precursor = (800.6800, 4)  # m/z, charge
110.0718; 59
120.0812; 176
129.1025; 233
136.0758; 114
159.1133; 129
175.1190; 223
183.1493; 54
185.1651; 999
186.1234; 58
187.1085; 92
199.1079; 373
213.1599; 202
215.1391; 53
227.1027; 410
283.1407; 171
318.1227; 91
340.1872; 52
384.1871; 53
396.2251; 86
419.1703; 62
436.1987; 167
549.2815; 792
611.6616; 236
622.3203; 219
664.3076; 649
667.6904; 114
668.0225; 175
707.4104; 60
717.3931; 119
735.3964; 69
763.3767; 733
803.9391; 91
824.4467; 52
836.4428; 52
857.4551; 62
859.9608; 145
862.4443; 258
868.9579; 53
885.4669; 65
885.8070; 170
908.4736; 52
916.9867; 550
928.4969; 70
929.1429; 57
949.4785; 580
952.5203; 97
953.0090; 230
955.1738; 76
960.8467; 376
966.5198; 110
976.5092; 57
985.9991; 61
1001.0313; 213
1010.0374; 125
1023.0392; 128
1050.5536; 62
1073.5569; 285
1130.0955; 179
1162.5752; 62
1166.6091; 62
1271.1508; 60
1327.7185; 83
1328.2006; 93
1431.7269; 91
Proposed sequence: (ac)-VIPELNGKLTGMAFRVPTANVSVVDLTC(cam)R [0.90]
Formula: C140H235N39O42S2
Theoretical neutral mass: 3198.6893 Da
Cleavages seen: 9 of 28
Protein: Glyceraldehyde-3-phosphate dehydrogenase (GAPDH, P04406)
Measured neutral mass: 3198.691 Da
Labelled peaks: 120.08 -> immonium F, 175.12 -> y1, 318.12 -> y2-NH3, 340.19 -> int(IPE), 384.19 -> int(PTAN), 419.17 -> y3-NH3, 436.20 -> y3, 549.28 -> y4, 664.31 -> y5, 763.38 -> y6, 862.44 -> y7, 908.47 -> y16-H2O++, 949.48 -> y8, 953.01 -> y17++, 1431.73 -> y13

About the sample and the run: Species of origin: Homo sapiens. Sample details: material: peripheral blood mononuclear cells; treatment: untreated control; extract: cytoplasmic proteins; method: LC-MS/MS, Q Exactive. The proteins underwent trypsin digestion. Fragmented by HCD.